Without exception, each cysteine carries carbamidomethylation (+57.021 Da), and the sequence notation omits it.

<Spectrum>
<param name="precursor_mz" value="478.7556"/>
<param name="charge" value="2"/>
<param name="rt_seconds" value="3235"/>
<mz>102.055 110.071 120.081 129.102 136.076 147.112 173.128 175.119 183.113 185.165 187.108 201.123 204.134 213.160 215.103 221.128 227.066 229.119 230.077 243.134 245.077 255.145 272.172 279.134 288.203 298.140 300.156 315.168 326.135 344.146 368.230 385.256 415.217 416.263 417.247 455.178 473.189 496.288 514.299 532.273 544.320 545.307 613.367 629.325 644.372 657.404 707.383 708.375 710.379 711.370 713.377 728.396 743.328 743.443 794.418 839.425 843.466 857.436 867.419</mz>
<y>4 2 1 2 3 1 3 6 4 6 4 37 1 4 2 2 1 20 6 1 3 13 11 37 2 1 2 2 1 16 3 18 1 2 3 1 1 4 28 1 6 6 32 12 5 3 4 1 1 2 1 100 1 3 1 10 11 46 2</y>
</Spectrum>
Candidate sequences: {"VEDVELPR": "firm, 99%"}
Chemical formula: C41H69N11O15
Theoretical neutral mass: 955.4975 Da
Error: -0.8 ppm
Cleavages seen: 7 of 7
Assigned peaks: 175.12 is y1; 272.17 is y2; 385.26 is y3; 514.30 is y4; 613.37 is y5; 728.40 is y6; 857.44 is y7; 229.12 is b2; 344.15 is b3; 255.15 is y2-NH3; 368.23 is y3-NH3; 496.29 is y4-H2O; 710.38 is y6-H2O; 711.37 is y6-NH3; 839.43 is y7-H2O; 326.14 is b3-H2O; 201.12 is a2; 187.11 is internal-DV-CO; 215.10 is internal-DV; 227.07 is internal-ED-H2O; 243.13 is internal-EL; 245.08 is internal-ED; 473.19 is internal-EDVE; 102.06 is imm. E
Likely interfering peptide: IDAIQQIR [z=2] - 288.20 is y2; 300.16 is b3; 416.26 is y3; 544.32 is y4; 657.40 is y5; 843.47 is y7

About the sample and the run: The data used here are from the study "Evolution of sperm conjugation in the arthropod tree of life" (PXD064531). Sample details: organism: Cuerna striata; material: spermatostyles (pooled from several males); extract: SDS-PAGE gel slice, in-gel tryptic digest; fraction: gel slice 2. Proteolytic enzyme: trypsin. The measurements were made on Orbitrap Fusion Lumos.